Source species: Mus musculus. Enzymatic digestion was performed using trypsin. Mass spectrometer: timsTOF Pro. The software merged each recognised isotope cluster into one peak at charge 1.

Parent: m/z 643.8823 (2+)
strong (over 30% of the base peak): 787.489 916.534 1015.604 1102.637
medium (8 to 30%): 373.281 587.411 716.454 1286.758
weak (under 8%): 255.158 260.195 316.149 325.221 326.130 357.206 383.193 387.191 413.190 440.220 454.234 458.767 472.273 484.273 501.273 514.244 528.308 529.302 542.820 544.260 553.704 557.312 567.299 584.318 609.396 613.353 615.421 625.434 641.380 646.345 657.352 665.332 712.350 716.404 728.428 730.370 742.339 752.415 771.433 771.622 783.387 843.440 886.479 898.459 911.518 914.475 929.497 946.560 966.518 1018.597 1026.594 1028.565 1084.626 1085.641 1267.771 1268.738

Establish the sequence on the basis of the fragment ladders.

The neutral mass is 1285.750 Da for the 2+ precursor at m/z 643.8823.

For the y series, read from the C-terminus and start from water plus a proton (19.018):
y2 260.195: +241.177 = tentatively K + L/I, order unknown
y3 373.281: +113.086 = L/I
y? 587.411: +214.130 = tentatively L/I + T, order unknown
y? 716.454: +129.043 = E
y? 787.489: +71.035 = A
y? 916.534: +129.045 = E
y? 1015.604: +99.070 = V
y? 1102.637: +87.033 = S
Last y -> MH+ (whole peptide): 184.12 = tentatively A + L/I, order unknown

Together the steps give [184.12]SVEAE[214.130]L[241.177], with each open stretch written as its mass. L is written for L/I.

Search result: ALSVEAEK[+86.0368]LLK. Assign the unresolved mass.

Gap 184.12 -> AL (184.121)
Gap 214.130 -> K[+86.0368] (214.132)
Gap 241.177 -> LK (241.179)
The whole peptide comes to 1285.749 Da, against 1285.750 measured.

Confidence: probable
Ions assigned: 260.195 [y2] | 373.281 [y3] | 587.411 [y4] | 716.454 [y5] | 787.489 [y6] | 916.534 [y7] | 458.767 [y7++] | 1015.604 [y8] | 1102.637 [y9] | 914.475 [b8] | 1084.626 [y9-H2O] | 542.820 [y9-H2O++] | 1286.758 [p] | 316.149 [internal-SVE] | 544.260 [internal-EAEK[+86.0368]]